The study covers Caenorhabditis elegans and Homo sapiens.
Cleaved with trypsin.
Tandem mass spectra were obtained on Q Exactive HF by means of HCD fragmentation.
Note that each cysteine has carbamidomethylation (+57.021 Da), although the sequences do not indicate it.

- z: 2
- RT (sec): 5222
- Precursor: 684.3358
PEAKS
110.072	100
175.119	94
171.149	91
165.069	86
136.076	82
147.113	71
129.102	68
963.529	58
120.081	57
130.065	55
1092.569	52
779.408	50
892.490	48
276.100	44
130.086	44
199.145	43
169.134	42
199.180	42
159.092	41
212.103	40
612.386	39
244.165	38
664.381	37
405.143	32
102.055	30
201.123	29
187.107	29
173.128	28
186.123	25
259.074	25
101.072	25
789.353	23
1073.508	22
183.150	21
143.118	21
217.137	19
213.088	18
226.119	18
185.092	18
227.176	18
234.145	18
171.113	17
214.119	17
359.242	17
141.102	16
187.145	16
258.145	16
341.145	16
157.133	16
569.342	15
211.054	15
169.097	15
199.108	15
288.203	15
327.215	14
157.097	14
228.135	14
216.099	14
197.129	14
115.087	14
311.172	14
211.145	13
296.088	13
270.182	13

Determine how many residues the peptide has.
It has 11 residues.

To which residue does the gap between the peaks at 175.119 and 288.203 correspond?
Delta = 113.084; match: leucine or isoleucine (L/I) (residue mass 113.084).

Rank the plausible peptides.
#1 M(+15.99)QEALDNYVIR - 99%

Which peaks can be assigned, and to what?
- 175.119: y1
- 288.203: y2
- 664.381: y5
- 779.408: y6
- 892.490: y7
- 963.529: y8
- 1092.569: y9
- 276.100: b2
- 405.143: b3
- 212.103: b2-CH4SO
- 259.074: b2-NH3
- 341.145: b3-CH4SO
- 101.072: imm Q
- 102.055: imm E
- 136.076: imm Y

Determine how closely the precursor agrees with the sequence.
Taking 684.3348 as the calculated m/z, the error equals +1.4 ppm.

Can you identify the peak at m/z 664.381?
m/z 664.381 represents y5, namely the last 5 residues (NYVIR), charge 1+.

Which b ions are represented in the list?
b2 and b3.

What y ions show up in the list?
y1, y2, y5, y6, y7, y8 and y9.